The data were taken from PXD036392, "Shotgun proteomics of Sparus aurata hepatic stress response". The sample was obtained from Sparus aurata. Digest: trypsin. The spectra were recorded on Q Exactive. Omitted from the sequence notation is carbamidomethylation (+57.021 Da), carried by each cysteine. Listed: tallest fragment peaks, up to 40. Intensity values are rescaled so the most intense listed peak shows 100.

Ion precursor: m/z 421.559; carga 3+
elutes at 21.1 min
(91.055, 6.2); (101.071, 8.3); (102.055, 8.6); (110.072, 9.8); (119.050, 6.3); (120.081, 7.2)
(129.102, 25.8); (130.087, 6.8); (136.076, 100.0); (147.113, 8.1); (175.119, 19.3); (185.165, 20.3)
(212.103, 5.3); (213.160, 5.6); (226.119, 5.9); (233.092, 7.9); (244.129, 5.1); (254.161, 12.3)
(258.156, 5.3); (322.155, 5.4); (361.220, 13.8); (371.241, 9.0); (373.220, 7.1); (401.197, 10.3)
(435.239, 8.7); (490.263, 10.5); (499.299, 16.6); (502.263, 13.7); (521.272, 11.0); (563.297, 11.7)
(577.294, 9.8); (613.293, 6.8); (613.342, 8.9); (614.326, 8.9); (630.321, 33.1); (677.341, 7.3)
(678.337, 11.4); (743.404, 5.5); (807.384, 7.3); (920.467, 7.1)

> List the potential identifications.
VDKLETSESVR [almost certain]

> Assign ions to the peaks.
m/z 175.119: y1
m/z 361.220: y3
m/z 490.263: y4
m/z 577.294: y5
m/z 678.337: y6
m/z 807.384: y7
m/z 920.467: y8
m/z 102.055: immonium E

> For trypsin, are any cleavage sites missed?
Yes; the enzyme missed 1, after K3.

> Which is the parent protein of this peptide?
Clathrin heavy chain (cltca, A0A671V0B5), residues 1622 to 1632.